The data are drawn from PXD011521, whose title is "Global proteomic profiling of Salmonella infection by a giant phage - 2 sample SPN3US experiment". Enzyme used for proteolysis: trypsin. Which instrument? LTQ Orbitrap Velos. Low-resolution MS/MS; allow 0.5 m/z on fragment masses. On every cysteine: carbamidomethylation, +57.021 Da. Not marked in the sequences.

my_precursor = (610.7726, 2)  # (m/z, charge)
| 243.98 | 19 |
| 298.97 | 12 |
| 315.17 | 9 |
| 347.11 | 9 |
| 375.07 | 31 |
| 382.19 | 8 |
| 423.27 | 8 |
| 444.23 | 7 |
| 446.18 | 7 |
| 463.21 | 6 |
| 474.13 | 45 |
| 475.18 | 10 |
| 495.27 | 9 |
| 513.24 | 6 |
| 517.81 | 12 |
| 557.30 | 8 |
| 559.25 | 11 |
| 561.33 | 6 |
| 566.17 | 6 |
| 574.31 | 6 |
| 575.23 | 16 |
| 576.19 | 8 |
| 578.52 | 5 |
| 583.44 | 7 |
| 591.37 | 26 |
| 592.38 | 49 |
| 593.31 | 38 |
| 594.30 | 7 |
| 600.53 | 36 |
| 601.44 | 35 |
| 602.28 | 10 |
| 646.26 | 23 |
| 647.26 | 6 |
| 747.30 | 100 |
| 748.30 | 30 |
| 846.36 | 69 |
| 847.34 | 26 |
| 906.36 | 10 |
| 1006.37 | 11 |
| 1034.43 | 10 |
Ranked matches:
* DAGMVTSDEPAK, very high
Modifications: none
Calculated mass: 1219.5391 Da
Explained intensity: 60%
Bond coverage: 8 of 11
Measured neutral mass: 1219.531 Da
Stretches of unproven order: D1-A2, P10-K12
Annotated peaks:
| 243.98 | 19 | [b3]
| 298.97 | 12 | [unassigned]
| 315.17 | 9 | [y3]
| 347.11 | 9 | [a4]
| 375.07 | 31 | [b4]
| 382.19 | 8 | [unassigned]
| 423.27 | 8 | [unassigned]
| 444.23 | 7 | [y4]
| 446.18 | 7 | [a5]
| 463.21 | 6 | [unassigned]
| 474.13 | 45 | [b5]
| 475.18 | 10 | [b5 M+1]
| 495.27 | 9 | [unassigned]
| 513.24 | 6 | [unassigned]
| 517.81 | 12 | [y10^2]
| 557.30 | 8 | [unassigned]
| 559.25 | 11 | [y5]
| 561.33 | 6 | [unassigned]
| 566.17 | 6 | [unassigned]
| 574.31 | 6 | [unassigned]
| 575.23 | 16 | [b6]
| 576.19 | 8 | [b6 M+1]
| 578.52 | 5 | [unassigned]
| 583.44 | 7 | [unassigned]
| 591.37 | 26 | [unassigned]
| 592.38 | 49 | [unassigned]
| 593.31 | 38 | [unassigned]
| 594.30 | 7 | [unassigned]
| 600.53 | 36 | [unassigned]
| 601.44 | 35 | [unassigned]
| 602.28 | 10 | [unassigned]
| 646.26 | 23 | [y6]
| 647.26 | 6 | [y6 M+1]
| 747.30 | 100 | [y7]
| 748.30 | 30 | [y7 M+1]
| 846.36 | 69 | [y8]
| 847.34 | 26 | [y8 M+1]
| 906.36 | 10 | [b9]
| 1006.37 | 11 | [unassigned]
| 1034.43 | 10 | [y10]